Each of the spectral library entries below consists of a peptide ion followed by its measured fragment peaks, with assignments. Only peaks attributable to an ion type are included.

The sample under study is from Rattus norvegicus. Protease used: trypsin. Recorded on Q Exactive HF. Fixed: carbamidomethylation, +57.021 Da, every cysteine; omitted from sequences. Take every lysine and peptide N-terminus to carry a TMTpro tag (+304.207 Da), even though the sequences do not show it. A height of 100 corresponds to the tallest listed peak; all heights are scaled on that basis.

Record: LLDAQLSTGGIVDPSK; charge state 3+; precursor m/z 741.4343
159.076 2 internal-TG
185.092 2 internal-PS
200.103 3 internal-AQ
216.098 3 internal-TGG
228.134 2 internal-GGI
303.130 3 internal-STGG
305.214 3 intact tag
329.182 2 internal-QLS
418.299 9 b1
451.320 13 y1
531.383 9 b2
538.352 14 y2
617.395 2 y3-H2O
635.405 100 y3
646.410 39 b3
717.447 36 b4
732.420 2 y4-H2O
750.432 34 y4
817.510 5 a5
827.497 3 b5-H2O
845.505 81 b5
849.499 21 y5
930.595 3 a6
940.578 2 b6-H2O
958.589 38 b6
1019.606 2 y7
1027.610 10 b7-H2O
1045.622 15 b7
1076.628 3 y8
1128.659 7 b8-H2O
1146.671 2 b8
1185.680 11 b9-H2O
1203.691 3 b9
1242.700 5 b10-H2O
1260.713 18 b10
1373.799 2 b11
Confidence: 99%

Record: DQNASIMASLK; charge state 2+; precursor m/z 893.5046
305.214 5 intact tag
420.241 12 b1
451.320 16 y1
520.305 1 a2
548.300 5 b2
564.404 7 y2
634.347 1 a3
651.436 12 y3
662.343 8 b3
705.384 3 a4
722.473 10 y4
733.380 10 b4
792.417 2 a5
802.400 4 b5-H2O
820.411 14 b5
853.513 15 y5
884.499 4 parent-H2O++
905.501 3 a6
915.483 7 b6-H2O
933.495 13 b6
966.597 5 y6
1053.630 8 y7
1064.537 14 b7
1124.667 5 y8
1135.574 12 b8
1194.611 1 a9
1204.590 4 b9-H2O
1222.606 7 b9
1238.710 3 y9
1317.679 5 b10-H2O
1335.687 4 b10
1349.742 2 y10-NH3
1366.768 5 y10
1786.000 100 parent
Confidence: 99%

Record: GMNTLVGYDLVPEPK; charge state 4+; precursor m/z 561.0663
136.076 13 Imm-Y
193.097 4 internal-GY-CO
199.108 18 internal-PE-CO
201.123 2 internal-DL-CO
221.092 4 internal-GY
227.103 17 internal-PE
229.118 2 internal-DL
279.097 3 internal-YD
305.214 3 intact tag
336.119 15 internal-GYD
362.236 5 b1
387.738 3 y4++
435.187 8 internal-VGYD
449.203 5 internal-GYDL
451.320 20 y1
493.276 10 b2
548.373 100 y2
607.319 19 b3
659.404 5 y3-H2O
677.416 3 y3
680.372 8 a4
690.356 25 b4-H2O
708.367 57 b4
756.457 2 y4-H2O
774.468 34 y4
793.456 4 a5
803.439 13 b5-H2O
821.451 34 b5
920.519 11 b6
977.540 10 b7
1237.613 3 b9-H2O
1255.631 8 b9
Confidence: 99%